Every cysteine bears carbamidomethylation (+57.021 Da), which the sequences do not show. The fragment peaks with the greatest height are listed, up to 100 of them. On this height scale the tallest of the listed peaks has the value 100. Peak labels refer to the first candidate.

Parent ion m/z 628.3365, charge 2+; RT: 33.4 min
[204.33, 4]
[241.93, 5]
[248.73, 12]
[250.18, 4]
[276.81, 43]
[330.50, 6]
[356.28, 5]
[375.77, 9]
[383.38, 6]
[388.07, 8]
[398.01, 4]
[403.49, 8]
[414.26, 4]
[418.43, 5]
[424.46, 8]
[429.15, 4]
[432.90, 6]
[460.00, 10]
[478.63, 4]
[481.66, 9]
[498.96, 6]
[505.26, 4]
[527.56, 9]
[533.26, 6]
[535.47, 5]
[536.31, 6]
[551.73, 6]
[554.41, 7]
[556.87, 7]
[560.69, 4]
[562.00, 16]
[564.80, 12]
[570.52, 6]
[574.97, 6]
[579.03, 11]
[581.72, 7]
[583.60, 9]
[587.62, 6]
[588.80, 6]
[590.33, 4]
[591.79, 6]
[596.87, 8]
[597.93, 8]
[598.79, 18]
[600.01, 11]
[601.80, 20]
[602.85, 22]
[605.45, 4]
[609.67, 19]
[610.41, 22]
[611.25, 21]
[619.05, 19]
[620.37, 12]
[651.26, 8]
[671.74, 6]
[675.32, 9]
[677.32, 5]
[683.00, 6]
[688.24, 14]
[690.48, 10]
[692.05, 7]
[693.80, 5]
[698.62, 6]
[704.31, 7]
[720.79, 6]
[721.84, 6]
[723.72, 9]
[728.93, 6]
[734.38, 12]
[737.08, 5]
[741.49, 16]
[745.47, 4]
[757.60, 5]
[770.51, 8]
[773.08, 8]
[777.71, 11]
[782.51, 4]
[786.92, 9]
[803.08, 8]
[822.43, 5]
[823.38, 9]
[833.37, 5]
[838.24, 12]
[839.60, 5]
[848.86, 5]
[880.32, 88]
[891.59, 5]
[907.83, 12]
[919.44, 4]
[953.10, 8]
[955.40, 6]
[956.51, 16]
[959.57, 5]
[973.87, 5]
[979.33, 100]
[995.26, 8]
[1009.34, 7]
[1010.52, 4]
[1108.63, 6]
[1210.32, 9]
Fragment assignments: y7 at 823.38, y8 +G at 880.32, y9 +V at 979.33, b2 +YL at 276.81, b5 +VGE at 562.00, b6 +I at 675.32, b7 +Y at 838.24, prec-H2O++ at 619.05
Possible peptides:
1) YLVGEIYDGVK	0.99
Calculated monoisotopic mass: 1254.6496 Da | Error: +7.0 ppm | Source protein: Restriction endonuclease type I HsdR N-terminal domain-containing protein (C8U37_10572, A0A2T5IMY4) | Position in protein: 195-205 | Organism: Trichococcus patagoniensis

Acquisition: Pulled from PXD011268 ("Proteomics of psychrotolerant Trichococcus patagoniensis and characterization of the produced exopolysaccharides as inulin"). Sample source (organism): Trichococcus patagoniensis. Recorded for this sample: strain: DSM 18806T; material: cells; treatment: growth at 0 °C; extract: French press lysate, in-gel tryptic digest; fraction: gel slice c. For digestion, trypsin was used. The peptide ions were fragmented by CID; the mass spectrometer was LTQ Orbitrap. Fragment m/z values are accurate only to about 0.5.